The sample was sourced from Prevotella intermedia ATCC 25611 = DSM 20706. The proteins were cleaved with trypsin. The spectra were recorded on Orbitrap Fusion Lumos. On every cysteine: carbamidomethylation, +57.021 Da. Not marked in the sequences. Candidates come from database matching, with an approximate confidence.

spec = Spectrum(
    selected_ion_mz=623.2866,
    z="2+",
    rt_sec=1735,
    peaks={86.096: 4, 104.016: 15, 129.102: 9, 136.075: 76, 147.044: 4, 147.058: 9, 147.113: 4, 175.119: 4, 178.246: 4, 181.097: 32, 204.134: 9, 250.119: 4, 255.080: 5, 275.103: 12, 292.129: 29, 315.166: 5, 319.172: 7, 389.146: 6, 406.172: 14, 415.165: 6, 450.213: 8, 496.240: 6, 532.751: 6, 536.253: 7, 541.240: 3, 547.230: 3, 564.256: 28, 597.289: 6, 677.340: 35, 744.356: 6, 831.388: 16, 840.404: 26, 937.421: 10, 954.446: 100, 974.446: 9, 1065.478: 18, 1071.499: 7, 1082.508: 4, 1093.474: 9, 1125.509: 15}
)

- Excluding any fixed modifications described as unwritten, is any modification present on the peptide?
  No reportable modification.

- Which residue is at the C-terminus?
  Arginine (R)

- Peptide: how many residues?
  Its length is 10 residues.

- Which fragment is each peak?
  Imm-L/I at 86.10; Imm-Y at 136.08; y1 at 175.12; b2-NH3 at 275.10; b2 at 292.13; y3 at 319.17; b3-NH3 at 389.15; b3 at 406.17; y4 at 450.21; y9-H2O 2+ at 532.75; y5-NH3 at 547.23; y5 at 564.26; y6 at 677.34; y7 at 840.40; y8-NH3 at 937.42; y8 at 954.45; y9-NH3 at 1065.48; y9 at 1082.51

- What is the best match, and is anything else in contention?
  {"YQNYINMGSR": "secure, 99%"}

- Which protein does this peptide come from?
  Type IX secretion system protein PorV domain-containing protein (CTM53_03935, A0A2G9IGI5), residues 192 to 201 (shared; other genes: 9).

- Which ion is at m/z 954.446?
  m/z 954.446: y8, the last 8 residues (NYINMGSR), charge 1+.

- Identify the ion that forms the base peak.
  The peak at m/z 954.446 is y8: the last 8 residues (NYINMGSR), charge 1+.

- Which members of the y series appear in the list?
  y1, y3, y4, y5, y6, y7, y8 and y9.